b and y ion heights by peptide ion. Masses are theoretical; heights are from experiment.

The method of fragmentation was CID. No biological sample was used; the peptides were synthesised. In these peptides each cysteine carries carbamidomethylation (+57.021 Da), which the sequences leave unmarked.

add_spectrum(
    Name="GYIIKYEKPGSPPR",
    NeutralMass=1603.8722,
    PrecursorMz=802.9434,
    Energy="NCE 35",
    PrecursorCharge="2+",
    ions=[(272.17, 5, "y2"), (334.18, 266, "b3"), (369.22, 112, "y3"), (434.23, 3, "b7^2+"), (434.24, 3, "y8^2+"), (447.26, 103, "b4"), (456.26, 29, "y4"), (498.28, 4, "b8^2+"), (513.28, 44, "y5"), (515.77, 43, "y9^2+"), (575.32, 28, "b10^2+"), (575.36, 28, "b5"), (579.82, 237, "y10^2+"), (610.33, 1000, "y6"), (636.36, 298, "y11^2+"), (667.36, 5, "b12^2+"), (692.90, 141, "y12^2+"), (738.42, 741, "b6"), (738.43, 741, "y7"), (774.43, 12, "y13^2+"), (867.46, 723, "b7"), (867.47, 723, "y8"), (995.56, 155, "b8"), (1030.53, 984, "y9"), (1092.61, 11, "b9"), (1149.63, 17, "b10"), (1158.63, 313, "y10"), (1236.66, 117, "b11"), (1271.71, 93, "y11"), (1333.72, 4, "b12"), (1384.79, 5, "y12"), (1430.77, 5, "b13")]
)

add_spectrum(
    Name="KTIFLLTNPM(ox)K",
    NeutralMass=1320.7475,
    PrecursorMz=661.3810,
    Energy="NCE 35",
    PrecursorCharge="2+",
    ions=[(230.15, 372, "b2"), (294.15, 81, "y2"), (302.20, 97, "b5^2+"), (343.23, 135, "b3"), (360.19, 14, "y6^2+"), (391.20, 726, "y3"), (409.26, 30, "b7^2+"), (416.73, 48, "y7^2+"), (466.28, 39, "b8^2+"), (490.27, 216, "y8^2+"), (490.30, 216, "b4"), (505.24, 478, "y4"), (546.81, 150, "y9^2+"), (588.33, 264, "b10^2+"), (597.33, 312, "y10^2+"), (603.39, 812, "b5"), (606.29, 807, "y5"), (716.47, 515, "b6"), (719.38, 980, "y6"), (817.52, 537, "b7"), (832.46, 741, "y7"), (931.56, 438, "b8"), (979.53, 858, "y8"), (1028.61, 202, "b9"), (1092.61, 679, "y9"), (1175.65, 468, "b10"), (1193.66, 1000, "y10")]
)

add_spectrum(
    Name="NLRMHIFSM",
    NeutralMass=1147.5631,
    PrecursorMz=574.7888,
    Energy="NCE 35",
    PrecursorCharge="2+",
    ions=[(228.13, 15, "b2"), (237.09, 180, "y2"), (258.14, 1, "b4^2+"), (326.67, 215, "b5^2+"), (383.17, 605, "y6^2+"), (383.21, 605, "b6^2+"), (384.16, 288, "y3"), (384.24, 288, "b3"), (456.75, 1000, "b7^2+"), (461.23, 44, "y7^2+"), (497.24, 77, "y4"), (500.26, 881, "b8^2+"), (515.28, 85, "b4"), (517.77, 39, "y8^2+"), (634.30, 57, "y5"), (652.33, 520, "b5"), (765.34, 911, "y6"), (765.42, 911, "b6"), (912.49, 200, "b7"), (921.44, 58, "y7"), (999.52, 15, "b8"), (1034.53, 1, "y8")]
)

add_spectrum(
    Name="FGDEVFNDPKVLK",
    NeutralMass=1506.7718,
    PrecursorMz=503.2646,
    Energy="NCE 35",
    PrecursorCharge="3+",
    ions=[(147.11, 15, "y1"), (180.14, 1, "y3^2+"), (205.10, 136, "b2"), (244.18, 15, "y4^2+"), (260.20, 37, "y2"), (292.71, 293, "y5^2+"), (320.12, 102, "b3"), (350.22, 14, "y6^2+"), (359.27, 27, "y3"), (407.25, 72, "y7^2+"), (449.17, 94, "b4"), (487.36, 79, "y4"), (530.31, 449, "y9^2+"), (548.24, 91, "b5"), (575.26, 18, "b10^2+"), (584.41, 190, "y5"), (594.83, 219, "y10^2+"), (624.80, 29, "b11^2+"), (652.35, 824, "y11^2+"), (680.86, 1000, "y12^2+"), (681.34, 877, "b12^2+"), (695.30, 18, "b6"), (699.44, 41, "y6"), (809.35, 6, "b7"), (813.48, 59, "y7"), (924.37, 93, "b8"), (960.55, 58, "y8"), (1021.43, 1, "b9"), (1059.62, 6, "y9"), (1149.52, 2, "b10"), (1188.66, 1, "y10"), (1248.59, 1, "b11")]
)

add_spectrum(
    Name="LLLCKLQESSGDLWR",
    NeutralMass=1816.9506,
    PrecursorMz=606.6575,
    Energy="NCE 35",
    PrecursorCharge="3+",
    ions=[(175.12, 3, "y1"), (181.10, 1, "y2^2+"), (227.18, 90, "b2"), (295.16, 8, "y4^2+"), (340.26, 20, "b3"), (361.20, 19, "y2"), (367.19, 9, "y6^2+"), (371.24, 4, "b6^2+"), (410.70, 9, "y7^2+"), (435.27, 18, "b7^2+"), (474.28, 27, "y3"), (475.22, 14, "y8^2+"), (499.79, 27, "b8^2+"), (500.29, 52, "b4"), (539.25, 15, "y9^2+"), (543.30, 56, "b9^2+"), (586.82, 51, "b10^2+"), (589.31, 170, "y4"), (595.79, 48, "y10^2+"), (615.33, 5, "b11^2+"), (628.39, 10, "b5"), (646.33, 94, "y5"), (659.84, 36, "y11^2+"), (672.85, 28, "b12^2+"), (729.39, 17, "b13^2+"), (733.36, 62, "y6"), (739.86, 209, "y12^2+"), (796.40, 1000, "y13^2+"), (820.39, 43, "y7"), (822.43, 17, "b14^2+"), (852.94, 35, "y14^2+"), (869.53, 14, "b7"), (949.44, 31, "y8"), (998.57, 10, "b8"), (1077.50, 1, "y9"), (1085.60, 3, "b9"), (1172.63, 1, "b10"), (1190.58, 2, "y10"), (1318.68, 1, "y11")]
)

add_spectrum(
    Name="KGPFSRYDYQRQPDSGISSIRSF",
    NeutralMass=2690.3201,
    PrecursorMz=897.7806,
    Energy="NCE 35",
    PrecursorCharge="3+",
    ions=[(253.12, 1, "y2"), (259.14, 1, "b5^2+"), (283.18, 1, "b3"), (337.19, 2, "b6^2+"), (405.23, 2, "y7^2+"), (409.22, 7, "y3"), (430.24, 4, "b4"), (433.74, 1, "y8^2+"), (476.24, 14, "b8^2+"), (477.26, 2, "y9^2+"), (517.28, 7, "b5"), (522.30, 12, "y4"), (534.77, 3, "y10^2+"), (583.30, 5, "y11^2+"), (609.34, 16, "y5"), (621.80, 10, "b10^2+"), (647.33, 4, "y12^2+"), (673.38, 19, "b6"), (696.37, 39, "y6"), (699.85, 129, "b11^2+"), (725.38, 25, "y13^2+"), (763.88, 72, "b12^2+"), (789.41, 44, "y14^2+"), (809.45, 26, "y7"), (812.40, 20, "b13^2+"), (866.47, 46, "y8"), (869.92, 1000, "b14^2+"), (870.94, 961, "y15^2+"), (913.43, 8, "b15^2+"), (928.45, 17, "y16^2+"), (941.95, 24, "b16^2+"), (951.47, 453, "b8"), (953.51, 658, "y9"), (998.49, 21, "b17^2+"), (1009.98, 49, "y17^2+"), (1042.00, 14, "b18^2+"), (1068.53, 28, "y10"), (1085.52, 21, "b19^2+"), (1088.03, 6, "y18^2+"), (1114.53, 18, "b9"), (1131.55, 9, "y19^2+"), (1142.06, 50, "b20^2+"), (1165.58, 148, "y11"), (1205.08, 5, "y20^2+"), (1242.59, 17, "b10"), (1253.61, 11, "y21^2+"), (1263.63, 7, "b22^2+"), (1282.12, 6, "y22^2+"), (1293.64, 35, "y12"), (1398.69, 5, "b11"), (1449.74, 2, "y13"), (1526.75, 1, "b12"), (1577.80, 1, "y14"), (1623.80, 1, "b13"), (1738.83, 1, "b14"), (1740.87, 1, "y15"), (1855.89, 1, "y16")]
)